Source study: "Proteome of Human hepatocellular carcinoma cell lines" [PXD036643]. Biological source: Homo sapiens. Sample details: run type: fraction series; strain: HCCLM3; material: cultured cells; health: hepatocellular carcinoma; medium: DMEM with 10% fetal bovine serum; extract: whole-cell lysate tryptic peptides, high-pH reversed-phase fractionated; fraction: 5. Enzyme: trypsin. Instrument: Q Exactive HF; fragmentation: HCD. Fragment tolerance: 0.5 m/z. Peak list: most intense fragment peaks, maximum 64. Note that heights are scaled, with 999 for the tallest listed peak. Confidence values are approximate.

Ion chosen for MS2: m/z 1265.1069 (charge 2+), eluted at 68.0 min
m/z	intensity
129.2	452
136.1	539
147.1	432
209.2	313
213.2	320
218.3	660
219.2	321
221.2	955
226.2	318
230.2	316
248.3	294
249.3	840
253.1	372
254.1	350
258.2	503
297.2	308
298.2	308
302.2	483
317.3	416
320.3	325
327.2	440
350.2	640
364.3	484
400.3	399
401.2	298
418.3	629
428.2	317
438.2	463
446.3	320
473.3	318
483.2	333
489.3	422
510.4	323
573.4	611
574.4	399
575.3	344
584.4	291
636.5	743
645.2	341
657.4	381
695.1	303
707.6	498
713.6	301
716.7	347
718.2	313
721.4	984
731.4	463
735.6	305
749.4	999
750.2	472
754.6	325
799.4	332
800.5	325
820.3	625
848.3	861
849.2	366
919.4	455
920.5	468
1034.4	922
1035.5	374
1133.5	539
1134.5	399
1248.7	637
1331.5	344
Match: TFTFDHVADVDTTQESVFATVAK - 99%
Molecular formula: C113H169N27O39; Calculated mass: 2528.2071 Da; Matched intensity: 41%; Bonds covered: 13 of 22; From protein: Kinesin-like protein KIF15 (KIF15, Q9NS87); Position in protein: 69-91; Precursor neutral mass: 2528.199 Da; Stretches of unproven order: T1-F2, F4-H6, D11-V17
Ions assigned:
147.1 y1
218.3 y2
221.2 a2
249.3 b2
317.3 y3
350.2 b3
418.3 y4
489.3 y5
584.4 a5
636.5 y6
731.4 b6-H2O
749.4 b6
750.2 b6 isotope
848.3 b7
849.2 b7 isotope
919.4 b8
1034.4 b9
1035.5 b9 isotope
1133.5 b10
1134.5 b10 isotope